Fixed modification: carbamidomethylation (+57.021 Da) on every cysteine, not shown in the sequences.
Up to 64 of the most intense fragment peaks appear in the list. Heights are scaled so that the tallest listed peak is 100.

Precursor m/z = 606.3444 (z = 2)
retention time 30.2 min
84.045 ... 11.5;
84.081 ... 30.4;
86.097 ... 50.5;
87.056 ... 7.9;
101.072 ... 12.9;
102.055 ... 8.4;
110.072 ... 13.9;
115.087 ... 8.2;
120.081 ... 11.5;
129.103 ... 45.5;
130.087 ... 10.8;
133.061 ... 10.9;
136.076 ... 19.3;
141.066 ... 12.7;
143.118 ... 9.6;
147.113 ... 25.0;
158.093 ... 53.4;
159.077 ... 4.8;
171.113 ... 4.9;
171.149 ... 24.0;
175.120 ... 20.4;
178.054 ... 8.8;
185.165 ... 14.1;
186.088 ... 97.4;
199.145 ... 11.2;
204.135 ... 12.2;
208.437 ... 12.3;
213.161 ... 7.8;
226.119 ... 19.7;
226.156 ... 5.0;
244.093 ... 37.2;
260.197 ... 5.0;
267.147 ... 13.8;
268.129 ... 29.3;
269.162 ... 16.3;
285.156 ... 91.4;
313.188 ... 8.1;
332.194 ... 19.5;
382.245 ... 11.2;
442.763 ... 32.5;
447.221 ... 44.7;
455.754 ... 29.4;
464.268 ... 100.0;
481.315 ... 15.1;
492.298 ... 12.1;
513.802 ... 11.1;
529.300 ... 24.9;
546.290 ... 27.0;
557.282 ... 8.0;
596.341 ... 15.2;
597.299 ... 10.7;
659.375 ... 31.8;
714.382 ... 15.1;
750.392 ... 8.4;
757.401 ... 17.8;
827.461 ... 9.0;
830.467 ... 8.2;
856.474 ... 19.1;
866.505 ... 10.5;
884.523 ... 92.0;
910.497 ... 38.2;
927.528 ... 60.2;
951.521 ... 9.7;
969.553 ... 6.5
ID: NAVPK[+43.0058]LVDGAGK
Assignment confidence: probable
Modified residues: carbamylation on K5 | Elemental formula: C52H90N16O17 | Calculated mass: 1210.6670 Da | Mass error: +6.0 ppm | Cleavages seen: 8 of 11 | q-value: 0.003
Peak labels: 84.081 is imm K-NH3 | 86.097 is imm L/I | 87.056 is a1 | 129.103 is y1-H2O | 130.087 is y1-NH3 | 143.118 is int. AV-CO | 147.113 is y1 | 158.093 is a2 | 171.113 is int. AV | 185.165 is int. LV-CO | 186.088 is b2 | 204.135 is y2 | 213.161 is int. LV | 244.093 is int. DGA | 267.147 is b3-H2O | 268.129 is b3-NH3 | 269.162 is int. PK[+43.0058] | 285.156 is b3 | 332.194 is y4 | 382.245 is int. PK[+43.0058]L | 447.221 is y5 | 455.754 is y9-NH3++ | 464.268 is y9++ | 481.315 is int. VPK[+43.0058]L | 513.802 is y10++ | 546.290 is y6 | 596.341 is int. PK[+43.0058]LVD | 659.375 is y7 | 910.497 is y9-NH3 | 927.528 is y9

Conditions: This one is from Burkholderia sp. H5.7(2011). Sample details: strain: SRS-46; genome: SAMN08567954; material: cells; treatment: uranyl nitrate; dose: 1000 µM uranium; time: 1 day; medium: 4 M medium with 0.04% yeast extract. Proteolytic enzyme: trypsin. The instrument used was Q Exactive.